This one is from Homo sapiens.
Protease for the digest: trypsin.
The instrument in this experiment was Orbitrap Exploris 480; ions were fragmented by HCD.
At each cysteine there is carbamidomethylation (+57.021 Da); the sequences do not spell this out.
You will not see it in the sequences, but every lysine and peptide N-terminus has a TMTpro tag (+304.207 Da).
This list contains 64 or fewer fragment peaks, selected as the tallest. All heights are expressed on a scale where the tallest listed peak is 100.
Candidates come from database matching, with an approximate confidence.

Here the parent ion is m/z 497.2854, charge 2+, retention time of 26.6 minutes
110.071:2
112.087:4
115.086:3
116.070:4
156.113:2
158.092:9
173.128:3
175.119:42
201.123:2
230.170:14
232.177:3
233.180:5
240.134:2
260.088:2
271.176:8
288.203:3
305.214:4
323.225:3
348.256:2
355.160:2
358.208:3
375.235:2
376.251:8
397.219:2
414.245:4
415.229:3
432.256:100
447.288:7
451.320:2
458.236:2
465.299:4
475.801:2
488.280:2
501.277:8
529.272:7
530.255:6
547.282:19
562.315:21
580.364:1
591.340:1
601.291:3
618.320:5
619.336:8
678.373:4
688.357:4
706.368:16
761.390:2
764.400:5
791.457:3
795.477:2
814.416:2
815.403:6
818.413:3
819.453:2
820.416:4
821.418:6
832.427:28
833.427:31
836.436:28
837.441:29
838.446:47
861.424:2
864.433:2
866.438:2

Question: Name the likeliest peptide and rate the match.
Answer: AAN[Deamidated]GSLR (99%)

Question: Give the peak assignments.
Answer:
112.087 imm(R-NH3)
158.092 y1-NH3
173.128 internal SL-CO
175.119 y1
201.123 internal SL
260.088 internal N[Deamidated]GS
271.176 y2-NH3
288.203 y2
305.214 whole tag
348.256 a1
358.208 y3-NH3
375.235 y3
376.251 b1
414.245 y4-H2O
415.229 y4-NH3
432.256 y4
447.288 b2
488.280 parent-H2O^2
529.272 y5-H2O
530.255 y5-NH3
547.282 y5
562.315 b3
591.340 a4
601.291 y6-NH3
618.320 y6
619.336 b4
678.373 a5
688.357 b5-H2O
706.368 b5
791.457 a6
819.453 b6